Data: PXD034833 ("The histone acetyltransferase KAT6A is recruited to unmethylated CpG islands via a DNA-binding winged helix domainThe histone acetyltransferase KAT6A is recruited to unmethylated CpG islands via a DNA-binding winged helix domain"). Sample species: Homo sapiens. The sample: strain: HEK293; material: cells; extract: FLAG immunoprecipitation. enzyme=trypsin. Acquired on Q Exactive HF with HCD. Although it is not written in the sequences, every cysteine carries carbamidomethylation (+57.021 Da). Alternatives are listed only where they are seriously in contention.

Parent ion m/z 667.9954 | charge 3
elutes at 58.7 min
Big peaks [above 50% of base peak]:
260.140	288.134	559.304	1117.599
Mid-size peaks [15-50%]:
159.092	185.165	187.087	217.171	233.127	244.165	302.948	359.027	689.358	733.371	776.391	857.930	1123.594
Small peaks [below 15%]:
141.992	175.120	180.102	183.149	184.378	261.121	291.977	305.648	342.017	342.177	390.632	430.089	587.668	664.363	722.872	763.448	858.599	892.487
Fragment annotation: imm(W) (159.09), int PY-CO (233.13), y2 (244.17), a2 (260.14), int PY (261.12), b2 (288.13), y9(2+) (559.30), y11(2+) (689.36), y6 (763.45), y13(2+) (776.39), y14(2+) (857.93), y7 (892.49), y9 (1117.60)
Best candidate: TWYSSPYPQEYSRLPK [0.90]
Mass error: +0.6 ppm; Explained intensity: 55%; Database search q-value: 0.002; Protein match: Histone acetyltransferase KAT6A (KAT6A, Q92794); Neutral mass: 2000.964 Da; Cleavage: one end was not made by the enzyme